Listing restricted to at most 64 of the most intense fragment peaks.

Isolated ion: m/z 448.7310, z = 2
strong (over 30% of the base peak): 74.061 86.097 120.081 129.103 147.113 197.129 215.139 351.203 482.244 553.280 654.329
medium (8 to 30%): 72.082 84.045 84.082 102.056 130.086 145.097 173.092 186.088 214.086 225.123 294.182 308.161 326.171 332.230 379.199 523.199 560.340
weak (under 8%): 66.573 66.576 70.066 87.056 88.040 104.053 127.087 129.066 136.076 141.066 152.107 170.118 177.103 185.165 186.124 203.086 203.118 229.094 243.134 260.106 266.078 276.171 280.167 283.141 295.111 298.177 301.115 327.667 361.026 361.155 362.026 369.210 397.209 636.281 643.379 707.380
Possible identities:
* ELTAMGFK - 99%
Molecular formula: C40H65N9O12S; Theoretical neutral mass: 895.4473 Da; Protein match: Carbamoyl phosphate synthase large chain (carB, A1B380); Neutral mass: 895.447 Da; Residues whose order the peaks leave open: E1-L2
Annotated peaks:
y1 147.113
y2 294.182
y3 351.203
y4 482.244
y5 553.280
y6 654.329
y6^2 327.667
b2 243.134
y1-H2O 129.103
y1-NH3 130.086
y2-H2O 276.171
b2-H2O 225.123
b3-H2O 326.171
b4-H2O 397.209
a1 102.056
a2 215.139
int(TA-CO) 145.097
int(TA) 173.092
int(AM) 203.086
int(AMG) 260.106
int(TAMG) 361.155
immonium T 74.061
immonium E-H2O 84.045
immonium K-NH3 84.082
immonium L/I 86.097
immonium M 104.053
immonium F 120.081
Probable second peptide in the scan: FM[Oxidation]NNLM[Oxidation]IDGKK/3 at m/z 448.22, with b2 295.111, y3 332.230, b4 523.199, y5 560.340, b5 636.281, y6 707.380

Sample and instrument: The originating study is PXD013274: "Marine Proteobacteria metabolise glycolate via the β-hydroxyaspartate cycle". The sample comes from Paracoccus denitrificans PD1222. The digesting enzyme was trypsin. Acquisition was done on Q Exactive.